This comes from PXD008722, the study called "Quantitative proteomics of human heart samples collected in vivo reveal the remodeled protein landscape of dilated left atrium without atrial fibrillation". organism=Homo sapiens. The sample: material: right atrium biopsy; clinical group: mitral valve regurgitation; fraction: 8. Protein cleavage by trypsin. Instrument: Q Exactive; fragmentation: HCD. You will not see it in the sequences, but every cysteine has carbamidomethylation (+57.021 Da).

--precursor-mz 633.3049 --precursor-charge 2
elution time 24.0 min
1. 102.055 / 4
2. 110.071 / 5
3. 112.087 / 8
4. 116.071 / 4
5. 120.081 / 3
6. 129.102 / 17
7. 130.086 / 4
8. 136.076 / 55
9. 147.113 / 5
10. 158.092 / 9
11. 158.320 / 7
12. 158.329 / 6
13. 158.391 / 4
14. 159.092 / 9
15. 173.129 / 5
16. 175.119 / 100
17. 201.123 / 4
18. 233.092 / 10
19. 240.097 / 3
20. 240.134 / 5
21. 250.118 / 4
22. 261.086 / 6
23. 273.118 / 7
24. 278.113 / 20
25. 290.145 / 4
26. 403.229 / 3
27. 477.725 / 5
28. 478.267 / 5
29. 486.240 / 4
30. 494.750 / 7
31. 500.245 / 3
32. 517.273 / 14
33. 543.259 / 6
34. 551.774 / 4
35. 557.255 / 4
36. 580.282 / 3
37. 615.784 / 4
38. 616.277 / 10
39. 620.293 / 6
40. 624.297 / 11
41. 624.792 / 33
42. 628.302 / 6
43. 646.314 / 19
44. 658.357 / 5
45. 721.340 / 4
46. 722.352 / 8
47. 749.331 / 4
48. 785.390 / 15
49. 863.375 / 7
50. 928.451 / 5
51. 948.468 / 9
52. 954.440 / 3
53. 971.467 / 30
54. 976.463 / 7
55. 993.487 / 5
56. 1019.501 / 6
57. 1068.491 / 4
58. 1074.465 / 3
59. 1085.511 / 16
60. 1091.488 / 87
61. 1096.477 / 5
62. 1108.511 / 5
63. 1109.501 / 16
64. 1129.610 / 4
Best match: YNWRENLDR
Probability correct: 0.99
Modified residues: none
Calculated mass: 1264.5949 Da
Precursor mass error: +0.3 ppm
Cleavages seen: 7 of 8
Order taken from the database: W3-R4
Annotation: imm. E 102.055 | imm. R-NH3 112.087 | imm. Y 136.076 | y1-NH3 158.092 | imm. W 159.092 | y1 175.119 | a2 250.118 | b2-NH3 261.086 | y2-NH3 273.118 | b2 278.113 | y2 290.145 | y3 403.229 | y7-NH3^2 486.240 | y7^2 494.750 | y4-NH3 500.245 | y4 517.273 | y8-NH3^2 543.259 | y8^2 551.774 | b4 620.293 | parent-H2O^2 624.297 | parent-NH3^2 624.792 | y5-H2O 628.302 | y5 646.314 | a5 721.340 | b5 749.331 | y6-NH3 785.390 | b6 863.375 | a7 948.468 | y7-NH3 971.467 | b7 976.463 | b8-NH3 1074.465 | y8-NH3 1085.511 | b8 1091.488